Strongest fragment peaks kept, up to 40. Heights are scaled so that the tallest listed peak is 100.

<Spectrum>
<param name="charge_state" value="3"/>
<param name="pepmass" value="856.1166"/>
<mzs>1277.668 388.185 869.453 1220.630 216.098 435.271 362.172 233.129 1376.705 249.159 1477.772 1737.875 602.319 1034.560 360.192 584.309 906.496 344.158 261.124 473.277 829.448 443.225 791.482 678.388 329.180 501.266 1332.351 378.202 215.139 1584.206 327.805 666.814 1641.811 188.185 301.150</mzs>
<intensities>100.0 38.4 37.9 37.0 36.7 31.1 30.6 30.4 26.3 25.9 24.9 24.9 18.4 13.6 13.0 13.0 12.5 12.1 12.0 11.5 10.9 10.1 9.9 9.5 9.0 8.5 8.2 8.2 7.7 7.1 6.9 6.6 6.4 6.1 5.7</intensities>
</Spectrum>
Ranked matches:
1) [Gln->pyro-Glu]-QIYITNLPYTVGWQDLKDLFR (prob. 99%)
Modified residues: cyclisation to pyroglutamate on the N-terminus | Calculated monoisotopic mass: 2565.3268 Da | Mass error: +0.5 ppm | Precursor neutral mass: 2565.328 Da | Order not shown by the fragments: Q1-Y3, N6-L7, P8-Y9, K17-D18, L19-R21
Fragment matches:
* 215.139 = int(IT)
* 216.098 = int(TN)
* 233.129 = int(PY-28)
* 261.124 = int(PY)
* 329.180 = int(ITN)
* 344.158 = int(PYT-18)
* 360.192 = a3
* 362.172 = int(PYT)
* 378.202 = int(YIT)
* 388.185 = b3
* 435.271 = y3
* 473.277 = a4
* 501.266 = b4
* 584.309 = b5-18
* 602.319 = b5
* 678.388 = y5
* 791.482 = y6
* 829.448 = b7
* 869.453 = y14^2
* 906.496 = y7
* 1034.560 = y8
* 1220.630 = y9
* 1277.668 = y10
* 1376.705 = y11
* 1477.772 = y12
* 1737.875 = y14

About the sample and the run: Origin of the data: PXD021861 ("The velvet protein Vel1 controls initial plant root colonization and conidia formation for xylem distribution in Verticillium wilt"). Sample source (organism): Verticillium dahliae JR2. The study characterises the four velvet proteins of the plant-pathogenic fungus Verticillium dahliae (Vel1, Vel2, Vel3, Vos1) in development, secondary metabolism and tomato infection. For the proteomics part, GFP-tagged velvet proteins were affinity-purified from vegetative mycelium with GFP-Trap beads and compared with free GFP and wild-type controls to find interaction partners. Proteins were subjected to digestion with trypsin. Data were collected on Q Exactive HF. Where isotope peaks gave a fragment's charge, it was converted to its singly charged m/z.